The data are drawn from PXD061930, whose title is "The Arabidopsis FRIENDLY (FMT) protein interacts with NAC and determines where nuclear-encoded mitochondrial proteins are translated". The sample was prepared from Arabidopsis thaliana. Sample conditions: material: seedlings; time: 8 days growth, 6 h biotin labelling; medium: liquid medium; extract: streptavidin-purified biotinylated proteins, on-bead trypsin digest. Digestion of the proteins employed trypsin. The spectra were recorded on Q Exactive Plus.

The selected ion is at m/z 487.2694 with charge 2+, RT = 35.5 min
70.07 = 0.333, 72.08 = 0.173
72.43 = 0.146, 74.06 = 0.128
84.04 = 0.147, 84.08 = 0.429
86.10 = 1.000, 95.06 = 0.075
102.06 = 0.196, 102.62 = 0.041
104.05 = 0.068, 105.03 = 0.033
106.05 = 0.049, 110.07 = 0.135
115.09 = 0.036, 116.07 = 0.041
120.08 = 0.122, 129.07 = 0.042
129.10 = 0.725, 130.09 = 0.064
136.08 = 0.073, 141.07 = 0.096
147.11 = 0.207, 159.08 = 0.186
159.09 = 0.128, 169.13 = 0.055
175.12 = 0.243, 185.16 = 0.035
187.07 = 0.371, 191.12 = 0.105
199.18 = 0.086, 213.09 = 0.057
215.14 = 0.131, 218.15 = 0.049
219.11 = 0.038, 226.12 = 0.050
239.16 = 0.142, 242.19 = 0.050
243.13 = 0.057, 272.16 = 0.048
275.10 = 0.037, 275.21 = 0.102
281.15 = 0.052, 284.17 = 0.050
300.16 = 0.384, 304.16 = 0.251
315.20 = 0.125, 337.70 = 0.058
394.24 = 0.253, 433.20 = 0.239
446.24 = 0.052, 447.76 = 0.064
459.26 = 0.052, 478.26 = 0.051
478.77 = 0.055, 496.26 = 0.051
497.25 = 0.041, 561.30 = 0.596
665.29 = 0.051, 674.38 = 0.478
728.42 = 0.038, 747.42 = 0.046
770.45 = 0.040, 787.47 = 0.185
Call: GELLKEER
Estimated confidence: secure, 99%
Runners-up: none in contention
PTMs: none
Molecular formula: C41H72N12O15
Monoisotopic mass: 972.5240 Da
Mass error: +0.2 ppm
Cleavages seen: 6 of 7
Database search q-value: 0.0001
Order taken from the database: G1-E2
Ion assignments:
70.07 = 0.333 <unknown>, 72.08 = 0.173 <unknown>
72.43 = 0.146 <unknown>, 74.06 = 0.128 <unknown>
84.04 = 0.147 <immonium E-H2O>, 84.08 = 0.429 <immonium K-NH3>
86.10 = 1.000 <immonium L/I>, 95.06 = 0.075 <unknown>
102.06 = 0.196 <immonium E>, 102.62 = 0.041 <unknown>
104.05 = 0.068 <unknown>, 105.03 = 0.033 <unknown>
106.05 = 0.049 <unknown>, 110.07 = 0.135 <unknown>
115.09 = 0.036 <unknown>, 116.07 = 0.041 <unknown>
120.08 = 0.122 <unknown>, 129.07 = 0.042 <unknown>
129.10 = 0.725 <unknown>, 130.09 = 0.064 <unknown>
136.08 = 0.073 <unknown>, 141.07 = 0.096 <unknown>
147.11 = 0.207 <unknown>, 159.08 = 0.186 <a2>
159.09 = 0.128 <unknown>, 169.13 = 0.055 <unknown>
175.12 = 0.243 <y1>, 185.16 = 0.035 <unknown>
187.07 = 0.371 <b2>, 191.12 = 0.105 <unknown>
199.18 = 0.086 <unknown>, 213.09 = 0.057 <unknown>
215.14 = 0.131 <internal EL-CO>, 218.15 = 0.049 <unknown>
219.11 = 0.038 <unknown>, 226.12 = 0.050 <unknown>
239.16 = 0.142 <unknown>, 242.19 = 0.050 <internal LK>
243.13 = 0.057 <internal EL>, 272.16 = 0.048 <a3>
275.10 = 0.037 <unknown>, 275.21 = 0.102 <unknown>
281.15 = 0.052 <y4^2+>, 284.17 = 0.050 <unknown>
300.16 = 0.384 <b3>, 304.16 = 0.251 <y2>
315.20 = 0.125 <unknown>, 337.70 = 0.058 <y5^2+>
394.24 = 0.253 <y6^2+>, 433.20 = 0.239 <y3>
446.24 = 0.052 <unknown>, 447.76 = 0.064 <unknown>
459.26 = 0.052 <unknown>, 478.26 = 0.051 <unknown>
478.77 = 0.055 <unknown>, 496.26 = 0.051 <unknown>
497.25 = 0.041 <unknown>, 561.30 = 0.596 <y4>
665.29 = 0.051 <unknown>, 674.38 = 0.478 <y5>
728.42 = 0.038 <unknown>, 747.42 = 0.046 <unknown>
770.45 = 0.040 <y6-NH3>, 787.47 = 0.185 <y6>